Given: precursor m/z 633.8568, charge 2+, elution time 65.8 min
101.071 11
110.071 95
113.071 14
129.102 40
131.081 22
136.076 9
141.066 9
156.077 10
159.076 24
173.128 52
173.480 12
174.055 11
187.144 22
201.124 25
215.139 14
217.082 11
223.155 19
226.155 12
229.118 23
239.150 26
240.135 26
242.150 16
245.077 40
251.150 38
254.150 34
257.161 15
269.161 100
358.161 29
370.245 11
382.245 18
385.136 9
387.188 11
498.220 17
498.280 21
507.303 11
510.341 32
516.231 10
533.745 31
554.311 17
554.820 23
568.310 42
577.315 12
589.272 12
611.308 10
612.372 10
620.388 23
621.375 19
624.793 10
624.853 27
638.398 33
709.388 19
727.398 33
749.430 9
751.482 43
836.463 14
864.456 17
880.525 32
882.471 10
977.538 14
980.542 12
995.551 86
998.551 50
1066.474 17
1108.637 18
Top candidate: GTIDEIQKLHI
Conf.: high
Mods: none; Chemical formula: C56H95N15O18; Monoisotopic mass: 1265.6980 Da; Mass error: +0.9 ppm; Share of listed intensity explained: 69%; Backbone bonds with an ion: 9 of 10; Protein match: DNA damage-binding protein 1 (DDB1, Q16531); Location: 702-712; Measured neutral mass: 1265.699 Da
Peaks accounted for:
269.161,y2+
382.245,y3+
510.341,y4+
638.398,y5+
751.482,y6+
880.525,y7+
995.551,y8+
498.280,y8++
1108.637,y9+
554.820,y9++
159.076,b2+
387.188,b4+
516.231,b5+
998.551,b9+
568.310,b10++
251.150,y2-H2O+
621.375,y5-NH3+
977.538,y8-H2O+
141.066,b2-H2O+
254.150,b3-H2O+
498.220,b5-H2O+
611.308,b6-H2O+
980.542,b9-H2O+
131.081,a2+
624.853,p-H2O++
187.144,internal-TI-CO
201.124,internal-ID-CO
215.139,internal-TI
217.082,internal-DE-CO
229.118,internal-ID
242.150,internal-IQ
245.077,internal-DE
257.161,internal-QK
358.161,internal-IDE
370.245,internal-IQK
507.303,internal-QKLH
101.071,imm(Q)
110.071,imm(H)

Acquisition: Source organism: Homo sapiens. Conditions of this sample: run type: fraction series; strain: SK-N-MC expressing HLA-A*02:01; material: cells; health: Ewing sarcoma; treatment: interferon gamma; dose: 100 IU/mL; time: 24 h; extract: HLA class I peptides (bb7.2 immunoprecipitation); fraction: 3. Which protease was used? None; the peptides were measured undigested. Recorded with HCD fragmentation (instrument: Orbitrap Fusion).